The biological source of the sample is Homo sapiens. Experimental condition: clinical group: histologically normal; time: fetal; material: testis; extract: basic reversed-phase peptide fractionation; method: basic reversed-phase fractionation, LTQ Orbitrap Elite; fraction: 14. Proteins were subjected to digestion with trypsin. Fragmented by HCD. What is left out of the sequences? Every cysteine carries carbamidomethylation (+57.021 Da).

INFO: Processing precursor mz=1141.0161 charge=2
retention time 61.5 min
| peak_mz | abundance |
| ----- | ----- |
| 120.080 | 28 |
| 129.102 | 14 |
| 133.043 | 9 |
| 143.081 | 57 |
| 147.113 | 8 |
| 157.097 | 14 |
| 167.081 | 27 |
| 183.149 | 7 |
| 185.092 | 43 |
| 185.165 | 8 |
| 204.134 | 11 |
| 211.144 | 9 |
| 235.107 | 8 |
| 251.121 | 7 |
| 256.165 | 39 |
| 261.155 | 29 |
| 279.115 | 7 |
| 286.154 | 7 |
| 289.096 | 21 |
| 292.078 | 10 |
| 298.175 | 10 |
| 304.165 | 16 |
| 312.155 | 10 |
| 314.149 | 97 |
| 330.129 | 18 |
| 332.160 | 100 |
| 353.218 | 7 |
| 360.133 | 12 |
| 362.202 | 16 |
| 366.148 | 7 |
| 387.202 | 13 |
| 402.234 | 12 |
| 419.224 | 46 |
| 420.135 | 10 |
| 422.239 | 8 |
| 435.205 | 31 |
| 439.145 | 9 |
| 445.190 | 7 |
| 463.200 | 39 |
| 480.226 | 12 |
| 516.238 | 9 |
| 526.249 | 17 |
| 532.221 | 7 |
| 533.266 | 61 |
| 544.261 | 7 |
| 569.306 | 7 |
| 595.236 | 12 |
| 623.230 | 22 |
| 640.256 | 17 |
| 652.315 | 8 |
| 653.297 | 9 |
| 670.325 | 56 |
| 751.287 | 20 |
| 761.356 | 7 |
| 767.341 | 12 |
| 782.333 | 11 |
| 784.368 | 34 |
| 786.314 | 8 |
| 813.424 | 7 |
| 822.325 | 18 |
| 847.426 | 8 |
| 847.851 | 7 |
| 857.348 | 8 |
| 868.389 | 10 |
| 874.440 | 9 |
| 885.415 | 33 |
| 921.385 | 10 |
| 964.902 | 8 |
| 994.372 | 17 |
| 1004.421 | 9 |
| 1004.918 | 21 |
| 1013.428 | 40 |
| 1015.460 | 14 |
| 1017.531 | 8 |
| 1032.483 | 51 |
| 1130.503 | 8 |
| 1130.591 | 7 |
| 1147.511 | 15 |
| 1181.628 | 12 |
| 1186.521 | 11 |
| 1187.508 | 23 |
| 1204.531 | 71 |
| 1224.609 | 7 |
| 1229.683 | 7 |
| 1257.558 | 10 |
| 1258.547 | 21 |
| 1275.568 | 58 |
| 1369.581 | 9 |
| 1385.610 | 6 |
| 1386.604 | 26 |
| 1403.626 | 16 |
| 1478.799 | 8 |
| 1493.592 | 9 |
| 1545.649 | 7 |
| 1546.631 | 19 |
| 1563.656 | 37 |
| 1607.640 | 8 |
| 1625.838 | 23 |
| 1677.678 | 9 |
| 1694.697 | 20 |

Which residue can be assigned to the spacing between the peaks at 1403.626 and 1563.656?
The peaks are 160.030 apart, matching cysteine (C) with carbamidomethylation with residue mass 160.031.

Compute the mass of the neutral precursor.
The expression (m/z − 1.00728) × 2 evaluates to 2280.018 Da.

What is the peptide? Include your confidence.
(carb)-VIPSFMCQAGDFTNHNGTGGK, probability 0.99

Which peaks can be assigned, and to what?
y1 at 147.113, y2 at 204.134, y3 at 261.155, y4 at 362.202, y5 at 419.224, y6 at 533.266, y7 at 670.325, y8 at 784.368, y9 at 885.415, y10 at 1032.483, y11 at 1147.511, y12 at 1204.531, y13 at 1275.568, y14 at 1403.626, y15 at 1563.656, y15++ at 782.333, y16 at 1694.697, y16++ at 847.851, y17++ at 921.385, y18++ at 964.902, y19++ at 1013.428, b1 at 143.081, b2 at 256.165, b3 at 353.218, y1-H2O at 129.102, y6-NH3 at 516.238, y7-H2O at 652.315, y7-NH3 at 653.297, y8-NH3 at 767.341, y9-NH3 at 868.389, y10-NH3 at 1015.460, y12-H2O at 1186.521, y12-NH3 at 1187.508, y13-H2O at 1257.558, y13-NH3 at 1258.547, y14-H2O at 1385.610, y14-NH3 at 1386.604, y15-H2O at 1545.649, y15-NH3 at 1546.631, y16-NH3 at 1677.678, y19-H2O++ at 1004.421, y19-NH3++ at 1004.918, b4-H2O at 422.239, b5-H2O at 569.306, internal-PS-CO at 157.097, internal-PS-H2O at 167.081, internal-IP-CO at 183.149, internal-PS at 185.092, internal-IP at 211.144, internal-SF at 235.107, internal-FM-CO at 251.121, internal-FM at 279.115, internal-CQ at 289.096, internal-MC at 292.078, internal-IPS at 298.175, internal-PSF-H2O at 314.149, internal-PSF at 332.160, internal-CQA at 360.133, internal-SFM at 366.148, internal-MCQ at 420.135, internal-FMC at 439.145, internal-PSFM at 463.200, internal-PSFMC at 623.230, internal-PSFMCQ at 751.287, imm. F at 120.080, imm. C(cam) at 133.043

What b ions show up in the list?
b1, b2 and b3.

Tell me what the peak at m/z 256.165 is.
Ion b2 is the peak at m/z 256.165: the first 2 residues (VI), charge 1+.